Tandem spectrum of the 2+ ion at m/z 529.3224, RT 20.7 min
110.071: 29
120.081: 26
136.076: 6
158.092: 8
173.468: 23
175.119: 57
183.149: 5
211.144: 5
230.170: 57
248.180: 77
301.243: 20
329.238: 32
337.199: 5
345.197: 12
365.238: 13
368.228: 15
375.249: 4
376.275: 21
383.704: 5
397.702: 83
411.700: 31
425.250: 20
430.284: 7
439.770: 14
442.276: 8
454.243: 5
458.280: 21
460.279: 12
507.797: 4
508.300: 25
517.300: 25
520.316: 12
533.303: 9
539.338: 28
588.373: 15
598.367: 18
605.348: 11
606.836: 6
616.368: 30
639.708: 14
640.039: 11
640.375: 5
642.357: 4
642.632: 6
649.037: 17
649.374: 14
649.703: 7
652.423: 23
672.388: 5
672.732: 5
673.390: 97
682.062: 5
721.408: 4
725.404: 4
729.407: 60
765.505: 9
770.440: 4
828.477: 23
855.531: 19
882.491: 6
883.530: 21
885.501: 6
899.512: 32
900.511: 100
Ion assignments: 175.119 (y1 +R); 442.276 (y4 +GPL); 598.367 (y6 +GV); 729.407 (y7 +M); 329.238 (b1 +[+229.1629]-V); 460.279 (b2 +M); 517.300 (b3 +G); 616.368 (b4 +V); 673.390 (b5 +G); 770.440 (b6 +P); 883.530 (b7 +L); 158.092 (y1-NH3); 368.228 (y3-NH3); 425.250 (y4-NH3); 301.243 (a1); 588.373 (a4); 855.531 (a7); 520.316 (precursor-H2O²⁺); 230.170 (cleaved tag)
Proposed sequence: [+229.1629]-VMGVGPLR
P(correct): 99%
Alternative assignments: none in contention
Formula: C44[13C]4H85N12[15N]O11S
Theoretical neutral mass: 1056.6317 Da
Error: -1.3 ppm
Cleavages seen: 7 of 7
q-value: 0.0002
Observed mass: 1056.630 Da

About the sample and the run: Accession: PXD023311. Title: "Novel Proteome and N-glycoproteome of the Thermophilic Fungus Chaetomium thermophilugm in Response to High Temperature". The sample was sourced from Thermochaetoides thermophila. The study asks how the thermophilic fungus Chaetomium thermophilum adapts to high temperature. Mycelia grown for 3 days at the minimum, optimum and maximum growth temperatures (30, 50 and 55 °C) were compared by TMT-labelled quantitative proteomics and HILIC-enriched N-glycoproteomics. Conditions of this sample: strain: CGMCC 3.17990; material: mycelium; medium: CCM medium; time: 3 days growth; temperature: 30, 50 and 55 °C mixed in one TMT set; fraction: 15. The sample was digested using trypsin. Spectra from Q Exactive Plus, fragmentation method HCD.